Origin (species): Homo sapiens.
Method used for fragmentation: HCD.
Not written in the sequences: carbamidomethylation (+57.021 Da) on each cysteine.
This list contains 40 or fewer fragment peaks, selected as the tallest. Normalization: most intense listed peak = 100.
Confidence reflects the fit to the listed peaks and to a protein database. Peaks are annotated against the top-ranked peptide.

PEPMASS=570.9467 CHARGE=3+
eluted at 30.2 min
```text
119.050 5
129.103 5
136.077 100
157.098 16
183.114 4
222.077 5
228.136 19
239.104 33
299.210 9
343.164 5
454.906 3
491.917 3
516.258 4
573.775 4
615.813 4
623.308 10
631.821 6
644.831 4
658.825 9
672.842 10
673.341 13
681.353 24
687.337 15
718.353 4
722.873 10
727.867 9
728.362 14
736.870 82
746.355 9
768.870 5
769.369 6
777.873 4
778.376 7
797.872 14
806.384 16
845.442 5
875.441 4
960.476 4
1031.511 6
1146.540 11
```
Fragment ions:
- 136.077: Imm-Y
- 736.870: b15++
- 239.104: y2+
- 228.136: b3+
- 157.098: b2+
- 806.384: y16++
- 728.362: b15-NH3++
- 797.872: y16-NH3++
- 673.341: b14++ iso1
- 672.842: b14++
- 727.867: b15-H2O++
- 778.376: y15++ iso1
- 769.369: y15-H2O++ iso1
- 768.870: y15-H2O++
- 129.103: a2+
- 343.164: int. GAVD
- 615.813: b12++
- 777.873: y15++
- 875.441: b9-H2O+
Proposed peptide: VGAVDADKHHSLGGQYG
Reliability: 90%
Mods: none
Elemental formula: C73H111N23O25
Theoretical neutral mass: 1709.8121 Da
Precursor error: +3.6 ppm
Share of listed intensity explained: 70%